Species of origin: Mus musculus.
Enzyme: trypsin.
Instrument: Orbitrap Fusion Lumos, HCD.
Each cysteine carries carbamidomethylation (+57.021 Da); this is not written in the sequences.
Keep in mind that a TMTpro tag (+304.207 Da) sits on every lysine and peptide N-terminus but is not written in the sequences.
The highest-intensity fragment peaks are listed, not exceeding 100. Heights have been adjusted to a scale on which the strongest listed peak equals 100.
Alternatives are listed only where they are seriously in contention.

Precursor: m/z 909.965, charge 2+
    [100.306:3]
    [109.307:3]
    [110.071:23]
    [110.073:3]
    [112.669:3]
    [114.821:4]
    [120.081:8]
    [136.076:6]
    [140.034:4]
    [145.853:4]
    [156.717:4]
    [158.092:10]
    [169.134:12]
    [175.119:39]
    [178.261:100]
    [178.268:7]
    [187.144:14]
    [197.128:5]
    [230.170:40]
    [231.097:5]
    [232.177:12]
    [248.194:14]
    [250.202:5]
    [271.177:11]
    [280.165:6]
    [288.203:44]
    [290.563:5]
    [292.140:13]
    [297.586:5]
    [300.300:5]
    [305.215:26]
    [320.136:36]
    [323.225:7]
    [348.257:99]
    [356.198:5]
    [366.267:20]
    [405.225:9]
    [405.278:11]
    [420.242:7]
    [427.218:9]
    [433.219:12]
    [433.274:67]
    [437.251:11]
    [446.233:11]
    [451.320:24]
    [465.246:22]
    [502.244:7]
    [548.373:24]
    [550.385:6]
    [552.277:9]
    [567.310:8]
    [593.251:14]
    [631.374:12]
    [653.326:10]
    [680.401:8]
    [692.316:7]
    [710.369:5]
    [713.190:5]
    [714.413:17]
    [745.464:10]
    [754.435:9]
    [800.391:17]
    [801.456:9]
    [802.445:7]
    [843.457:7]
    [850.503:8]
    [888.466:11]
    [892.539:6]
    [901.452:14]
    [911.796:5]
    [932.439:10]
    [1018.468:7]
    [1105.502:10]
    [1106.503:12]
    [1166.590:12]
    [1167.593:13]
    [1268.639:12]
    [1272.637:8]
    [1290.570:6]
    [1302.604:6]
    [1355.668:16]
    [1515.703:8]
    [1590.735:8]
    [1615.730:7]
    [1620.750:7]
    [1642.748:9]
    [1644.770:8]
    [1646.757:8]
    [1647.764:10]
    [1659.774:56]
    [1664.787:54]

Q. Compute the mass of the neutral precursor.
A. Multiplying (m/z − 1.00728) by 2 gives a neutral mass of 1817.915 Da.

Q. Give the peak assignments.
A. 175.119 y1, 288.203 y2, 714.413 y6, 801.456 y7, 1166.590 y10, 465.246 b1, 552.277 b2, 653.326 b3, 800.391 b4, 1018.468 b6, 1105.502 b7, 158.092 y1-NH3, 271.177 y2-NH3, 437.251 a1, 901.452 precursor-NH3(2+), 427.218 int PVTE, 120.081 Imm-F, 305.215 cleaved tag, 1106.503 b7 isotope, 1167.593 y10 isotope

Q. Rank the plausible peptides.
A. CSTFMSSPVTELR
Certainty: 90%
Next best: none